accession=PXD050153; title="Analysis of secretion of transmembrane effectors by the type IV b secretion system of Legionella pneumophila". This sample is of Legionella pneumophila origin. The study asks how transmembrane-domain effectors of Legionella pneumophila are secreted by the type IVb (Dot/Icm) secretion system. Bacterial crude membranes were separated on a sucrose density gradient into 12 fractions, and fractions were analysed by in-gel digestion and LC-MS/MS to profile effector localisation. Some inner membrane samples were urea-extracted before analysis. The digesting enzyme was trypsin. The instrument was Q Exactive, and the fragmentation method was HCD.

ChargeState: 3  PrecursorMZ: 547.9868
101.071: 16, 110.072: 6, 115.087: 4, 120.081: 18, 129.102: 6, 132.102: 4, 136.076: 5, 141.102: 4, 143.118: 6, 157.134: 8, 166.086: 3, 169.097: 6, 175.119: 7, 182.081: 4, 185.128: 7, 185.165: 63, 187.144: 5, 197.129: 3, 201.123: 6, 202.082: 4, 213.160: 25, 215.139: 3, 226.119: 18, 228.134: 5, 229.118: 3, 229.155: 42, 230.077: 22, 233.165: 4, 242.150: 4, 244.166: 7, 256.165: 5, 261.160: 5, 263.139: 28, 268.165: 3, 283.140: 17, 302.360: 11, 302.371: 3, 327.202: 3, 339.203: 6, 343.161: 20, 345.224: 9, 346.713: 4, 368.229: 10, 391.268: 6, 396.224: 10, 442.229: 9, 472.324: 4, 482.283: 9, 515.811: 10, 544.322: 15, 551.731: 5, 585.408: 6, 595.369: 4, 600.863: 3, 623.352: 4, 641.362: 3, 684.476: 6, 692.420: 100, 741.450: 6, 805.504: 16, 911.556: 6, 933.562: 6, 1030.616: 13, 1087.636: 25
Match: VLNDIGPQIPIHGLR (confidence 99%)
PTMs: none
Formula: C74H124N22O20
Precursor mass error: +1.4 ppm
Explained intensity: 65%
Neutral mass: 1640.939 Da
Termini: one end was not made by the enzyme
Stretches of unproven order: V1-L2, G13-L14
Peaks accounted for: {"y_6": 692.420, "a_2": 185.165, "b_2": 213.160, "y_10": 1087.636, "int ND": 230.077, "int LND": 343.161, "int PQ": 226.119, "int GPQ": 283.140, "y_7": 805.504, "immonium Q": 101.071, "y_10 2+": 544.322, "y_9": 1030.616, "y_9 2+": 515.811, "int IGPQ": 396.224, "y_4": 482.283, "b_4": 442.229, "y_3": 345.224, "y_1": 175.119, "int DI-CO": 201.123, "immonium H": 110.072, "int PQI": 339.203, "y_8": 933.562, "int LN": 228.134, "y_6 2+": 346.713, "int QI": 242.150, "y_5": 595.369, "int ND-CO": 202.082, "int DI": 229.118, "b_3": 327.202, "int IGP": 268.165, "y_11 2+": 600.863}